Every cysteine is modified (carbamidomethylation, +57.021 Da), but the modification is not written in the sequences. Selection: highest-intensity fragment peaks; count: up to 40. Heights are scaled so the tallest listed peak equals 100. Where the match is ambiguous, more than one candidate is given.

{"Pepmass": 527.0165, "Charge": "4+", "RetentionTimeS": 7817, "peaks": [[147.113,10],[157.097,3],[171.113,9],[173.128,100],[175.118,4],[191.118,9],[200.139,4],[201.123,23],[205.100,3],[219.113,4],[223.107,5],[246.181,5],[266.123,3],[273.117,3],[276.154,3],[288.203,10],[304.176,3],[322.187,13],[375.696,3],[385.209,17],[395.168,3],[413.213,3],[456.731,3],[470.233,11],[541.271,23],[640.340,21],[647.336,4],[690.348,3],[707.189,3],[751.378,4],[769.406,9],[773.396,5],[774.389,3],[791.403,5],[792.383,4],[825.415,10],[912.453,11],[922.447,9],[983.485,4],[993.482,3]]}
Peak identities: 147.113 = y1, 276.154 = y2, 413.213 = y3, 470.233 = y4, 541.271 = y5, 640.340 = y6, 825.415 = y8, 912.453 = y9, 456.731 = y9^2, 983.485 = y10, 792.383 = y16^2, 201.123 = b2, 791.403 = b8, 751.378 = y7-NH3, 375.696 = y7-H2O^2, 773.396 = b8-H2O, 173.128 = a2, 157.097 = int(GV), 171.113 = int(VA), 266.123 = int(AGH), 273.117 = int(SGQ), 322.187 = int(AIH), 395.168 = int(AGHE)
Sequence: SLAIHPDGVTMASGQVAGHEK [99%]
PTMs: none | Molecular formula: C89H145N27O30S | Precursor error: -0.1 ppm | Explained intensity: 74% | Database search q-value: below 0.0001 | Protein: Uncharacterized protein (TRIADDRAFT_63428, B3SAR2)

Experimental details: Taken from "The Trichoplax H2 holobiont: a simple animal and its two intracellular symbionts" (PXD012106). The material is from Trichoplax sp. H2. Experimental condition: material: whole animals. Digestion of the proteins employed trypsin. Acquisition: HCD on Q Exactive.